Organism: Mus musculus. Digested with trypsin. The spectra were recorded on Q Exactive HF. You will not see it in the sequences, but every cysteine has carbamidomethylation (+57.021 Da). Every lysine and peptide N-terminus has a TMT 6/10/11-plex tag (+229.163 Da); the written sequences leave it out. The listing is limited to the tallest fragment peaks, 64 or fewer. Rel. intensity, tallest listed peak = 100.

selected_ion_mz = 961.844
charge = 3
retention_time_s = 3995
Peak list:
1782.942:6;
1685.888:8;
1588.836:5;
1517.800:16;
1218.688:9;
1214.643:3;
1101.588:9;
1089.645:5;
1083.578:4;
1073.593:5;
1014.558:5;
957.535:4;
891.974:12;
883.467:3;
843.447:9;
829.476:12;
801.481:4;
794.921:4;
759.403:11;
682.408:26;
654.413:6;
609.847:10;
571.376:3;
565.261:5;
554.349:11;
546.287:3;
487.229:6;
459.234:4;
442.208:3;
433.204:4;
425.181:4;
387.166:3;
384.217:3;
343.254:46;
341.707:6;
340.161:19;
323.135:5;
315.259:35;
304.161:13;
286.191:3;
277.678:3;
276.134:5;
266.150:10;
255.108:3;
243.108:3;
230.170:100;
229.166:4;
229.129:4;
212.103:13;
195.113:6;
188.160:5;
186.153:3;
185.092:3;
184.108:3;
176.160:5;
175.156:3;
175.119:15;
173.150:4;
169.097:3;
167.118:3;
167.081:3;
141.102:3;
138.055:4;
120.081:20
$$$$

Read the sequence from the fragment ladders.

Precursor neutral mass is 2882.510 Da (m/z 961.844, charge state 3+).

y series, C-terminal end first, starting from the mass of water plus a proton (19.018):
y1 175.119: +156.101 = R
y2 304.161: +129.042 = E
y3 433.204: +129.043 = E
y4 546.287: +113.083 = L/I
y? 1089.645: +543.358 = a gap, not read here
y? 1218.688: +129.043 = E
y? 1517.800: +299.112 = a gap, not read here
y? 1588.836: +71.036 = A
y? 1685.888: +97.052 = P
y? 1782.942: +97.054 = P
Delta (MH+ - last y): 1100.58 = a gap, not read here

Take a proton (1.007) as the start and read the b series from the N-terminus:
b1 343.254: +342.247 = L/I with the terminal +229.16
b3 554.349: +211.095 = a gap that could be N + P
b4 682.408: +128.059 = Q
b5 829.476: +147.068 = F
b6 957.535: +128.059 = Q
b7 1014.558: +57.023 = G
b8 1101.588: +87.030 = S

Sequence with mass gaps: L[gap 211.095]QFQGSPPA[gap 299.112]E[gap 543.358]LEER. I and L are not distinguished.

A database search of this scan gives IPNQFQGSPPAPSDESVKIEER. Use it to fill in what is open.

211.095: PN, 211.096 by calculation
299.112: PSD, 299.112 by calculation
543.358: SVK(tmt), 543.358 by calculation
Whole peptide: calculated 2882.518 Da, measured 2882.510.

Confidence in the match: firm
Fragment matches:
- 120.081: immonium F
- 141.102: int PA-CO
- 167.081: int SP-H2O
- 167.118: int PP-CO
- 169.097: int PA
- 175.119: y1
- 184.108: int PN-CO
- 185.092: int SP
- 195.113: int PP
- 212.103: int PN
- 230.170: tag ion
- 243.108: int NQ
- 266.150: int PPA
- 276.134: int QF
- 304.161: y2
- 315.259: a1
- 340.161: int PNQ
- 343.254: b1
- 433.204: y3
- 487.229: int PNQF
- 546.287: y4
- 554.349: b3
- 565.261: int PPAPSD
- 609.847: y8++
- 654.413: a4
- 682.408: b4
- 759.403: y11++
- 794.921: y12++
- 801.481: a5
- 829.476: b5
- 843.447: y13++
- 883.467: y14-NH3++
- 891.974: y14++
- 957.535: b6
- 1014.558: b7
- 1073.593: a8
- 1083.578: b8-H2O
- 1089.645: y7
- 1101.588: b8
- 1218.688: y8
- 1517.800: y11
- 1588.836: y12
- 1685.888: y13
- 1782.942: y14